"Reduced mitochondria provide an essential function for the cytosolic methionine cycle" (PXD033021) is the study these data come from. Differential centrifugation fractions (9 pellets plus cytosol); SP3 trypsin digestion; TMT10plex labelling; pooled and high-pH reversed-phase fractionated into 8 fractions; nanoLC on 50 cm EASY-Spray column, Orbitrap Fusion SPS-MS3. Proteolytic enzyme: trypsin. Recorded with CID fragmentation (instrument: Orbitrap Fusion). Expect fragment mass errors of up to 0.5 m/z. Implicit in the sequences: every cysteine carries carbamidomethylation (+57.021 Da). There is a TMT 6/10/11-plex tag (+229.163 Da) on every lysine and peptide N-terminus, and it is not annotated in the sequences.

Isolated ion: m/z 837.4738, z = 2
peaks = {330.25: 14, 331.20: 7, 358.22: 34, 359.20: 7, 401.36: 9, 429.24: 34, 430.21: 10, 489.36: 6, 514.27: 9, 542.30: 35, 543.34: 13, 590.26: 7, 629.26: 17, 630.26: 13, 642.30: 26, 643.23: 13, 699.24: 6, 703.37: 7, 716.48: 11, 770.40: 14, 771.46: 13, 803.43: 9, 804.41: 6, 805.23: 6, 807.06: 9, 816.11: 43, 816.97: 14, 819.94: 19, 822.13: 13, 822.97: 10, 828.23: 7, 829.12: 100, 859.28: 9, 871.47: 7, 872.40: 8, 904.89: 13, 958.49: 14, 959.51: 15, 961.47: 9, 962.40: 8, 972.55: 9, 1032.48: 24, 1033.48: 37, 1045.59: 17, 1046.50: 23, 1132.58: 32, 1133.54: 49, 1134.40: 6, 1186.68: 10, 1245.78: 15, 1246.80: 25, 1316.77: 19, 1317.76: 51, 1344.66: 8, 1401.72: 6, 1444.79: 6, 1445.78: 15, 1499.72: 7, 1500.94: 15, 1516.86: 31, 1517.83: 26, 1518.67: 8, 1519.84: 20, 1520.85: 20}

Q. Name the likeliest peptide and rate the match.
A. QALSSSTGAPTLGVR
Match probability: 99%

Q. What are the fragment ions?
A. y3 at 331.20; y6 at 642.30; y8 at 770.40; y9 at 871.47; y10 at 958.49; y11 at 1045.59; y12 at 1132.58; y13 at 1245.78; y14 at 1316.77; b1 at 358.22; b2 at 429.24; b3 at 542.30; b4 at 629.26; b5 at 716.48; b6 at 803.43; b8 at 961.47; b9 at 1032.48; b14 at 1499.72; b5-NH3 at 699.24; a1 at 330.25; a2 at 401.36; a3 or y11-H2O^2 at 514.27; b1+i at 359.20; b2+i at 430.21; b3+i at 543.34; y6+i at 643.23

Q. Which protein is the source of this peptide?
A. Syntaxin 5 (PAPYR_2339, A0ABQ8USI1), residues 18 to 32.

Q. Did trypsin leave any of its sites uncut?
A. It has none.

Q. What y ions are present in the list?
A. y3, y6, y8, y9, y10, y11, y12, y13 and y14.